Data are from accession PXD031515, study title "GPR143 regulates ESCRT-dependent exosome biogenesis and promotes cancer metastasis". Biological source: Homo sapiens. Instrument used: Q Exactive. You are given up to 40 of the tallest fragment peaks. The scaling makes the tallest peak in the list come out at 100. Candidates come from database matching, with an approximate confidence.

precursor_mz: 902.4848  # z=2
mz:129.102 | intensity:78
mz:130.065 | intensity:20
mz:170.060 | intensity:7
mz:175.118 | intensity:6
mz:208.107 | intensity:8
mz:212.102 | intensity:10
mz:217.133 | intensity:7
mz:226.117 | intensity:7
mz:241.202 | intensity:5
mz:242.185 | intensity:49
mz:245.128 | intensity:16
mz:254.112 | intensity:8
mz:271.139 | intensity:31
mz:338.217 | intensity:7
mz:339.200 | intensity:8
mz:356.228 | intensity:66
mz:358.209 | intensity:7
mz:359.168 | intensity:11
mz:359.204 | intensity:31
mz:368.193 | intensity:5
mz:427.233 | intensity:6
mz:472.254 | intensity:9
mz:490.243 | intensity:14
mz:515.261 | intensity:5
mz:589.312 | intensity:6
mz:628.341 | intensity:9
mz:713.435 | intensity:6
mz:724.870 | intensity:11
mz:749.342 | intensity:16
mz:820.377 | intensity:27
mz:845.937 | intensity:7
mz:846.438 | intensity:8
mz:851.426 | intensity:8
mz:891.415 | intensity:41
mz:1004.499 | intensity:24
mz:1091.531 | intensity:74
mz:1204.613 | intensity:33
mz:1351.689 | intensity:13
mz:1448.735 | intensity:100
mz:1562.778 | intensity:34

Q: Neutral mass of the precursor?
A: Neutral mass: 1802.955 Da; formula: (m/z − 1.00728) × 2.

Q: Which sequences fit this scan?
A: {"IKNPFLSLAAC(+57.02)VMPSR": "99%"}

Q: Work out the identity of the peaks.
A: 175.118 y1, 359.204 y3, 490.243 y4, 589.312 y5, 749.342 y6, 820.377 y7, 891.415 y8, 1004.499 y9, 1091.531 y10, 1204.613 y11, 1351.689 y12, 1448.735 y13, 724.870 y13^2, 1562.778 y14, 845.937 y15^2, 242.185 b2, 356.228 b3, 713.435 b6, 338.217 b3-H2O, 339.200 b3-NH3, 212.102 internal NP, 217.133 internal PF-CO, 245.128 internal PF, 358.209 internal PFL, 359.168 internal NPF, 472.254 internal NPFL, 846.438 y15^2 isotope

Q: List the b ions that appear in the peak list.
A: b2, b3 and b6.